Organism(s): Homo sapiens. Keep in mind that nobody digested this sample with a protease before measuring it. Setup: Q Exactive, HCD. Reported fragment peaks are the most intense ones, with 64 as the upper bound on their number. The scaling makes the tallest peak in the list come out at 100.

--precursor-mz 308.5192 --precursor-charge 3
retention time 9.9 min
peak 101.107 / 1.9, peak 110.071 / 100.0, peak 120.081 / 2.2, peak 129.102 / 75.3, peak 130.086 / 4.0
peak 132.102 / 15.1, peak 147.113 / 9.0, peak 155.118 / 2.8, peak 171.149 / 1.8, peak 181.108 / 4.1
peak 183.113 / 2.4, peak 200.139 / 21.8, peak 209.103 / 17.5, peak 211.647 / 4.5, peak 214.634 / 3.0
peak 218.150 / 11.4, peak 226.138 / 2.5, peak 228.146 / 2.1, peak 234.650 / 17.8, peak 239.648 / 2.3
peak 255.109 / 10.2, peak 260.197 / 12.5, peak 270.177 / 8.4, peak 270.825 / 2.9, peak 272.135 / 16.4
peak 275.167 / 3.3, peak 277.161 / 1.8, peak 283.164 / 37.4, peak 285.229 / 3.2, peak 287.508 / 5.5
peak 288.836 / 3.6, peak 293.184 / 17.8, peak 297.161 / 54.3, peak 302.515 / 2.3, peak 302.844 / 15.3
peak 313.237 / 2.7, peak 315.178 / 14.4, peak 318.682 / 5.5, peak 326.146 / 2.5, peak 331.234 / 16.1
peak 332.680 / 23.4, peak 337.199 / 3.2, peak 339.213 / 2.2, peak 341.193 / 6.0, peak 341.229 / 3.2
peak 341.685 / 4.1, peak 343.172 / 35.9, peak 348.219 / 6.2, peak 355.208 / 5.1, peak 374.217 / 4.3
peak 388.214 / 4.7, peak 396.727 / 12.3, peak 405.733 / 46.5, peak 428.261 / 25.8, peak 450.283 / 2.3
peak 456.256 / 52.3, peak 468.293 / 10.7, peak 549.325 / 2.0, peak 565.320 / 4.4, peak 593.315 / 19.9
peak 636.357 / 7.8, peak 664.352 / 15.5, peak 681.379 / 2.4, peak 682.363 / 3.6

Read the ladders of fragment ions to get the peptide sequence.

Precursor record: m/z 308.5192 | charge 3+ | neutral mass 922.536 Da.

y ions, from the C-terminus, starting at water plus a proton (19.018):
y1 132.102: +113.084 = L/I
y2 260.197: +128.095 = K
y3 331.234: +71.037 = A
y4 468.293: +137.059 = H
Step from the last y ion to MH+: 455.25 = a stretch of undetermined residues

The b ions, taken from the N-terminus, build up from a proton (1.007):
b2 272.135: +271.128 = maybe D + R; order not shown
b3 343.172: +71.037 = A
b4 456.256: +113.084 = L/I
b5 593.315: +137.059 = H
b6 664.352: +71.037 = A
Step from the last b ion to MH+ less water: 241.18 = maybe K + L/I; order not shown

These steps get as far as {271.128}ALHAKL, leaving the gaps open. Any L could be I.

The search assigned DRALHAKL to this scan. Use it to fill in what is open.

DR weighs 271.128, for the gap of 271.128.
Whole peptide: calculated 922.535 Da, measured 922.536.

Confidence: 99%
Peak labels:
101.11  Imm-K
110.07  Imm-H
132.10  y1+
181.11  internal HA-CO
200.14  internal AK
209.10  internal HA
226.14  y4-NH3++
228.15  internal RA
234.65  y4++
255.11  b2-NH3+
260.20  y2+
270.18  y7+++
272.14  b2+
297.16  b5++
302.52  prec-H2O+++
302.84  prec-NH3+++
315.18  a3+
326.15  b3-NH3+
331.23  y3+
332.68  b6++
337.20  internal HAK
341.23  internal RAL
343.17  b3+
388.21  b7-NH3++
396.73  b7++
428.26  a4+
450.28  y4-H2O+
456.26  b4+
468.29  y4+
565.32  a5+
593.32  b5+
636.36  a6+
664.35  b6+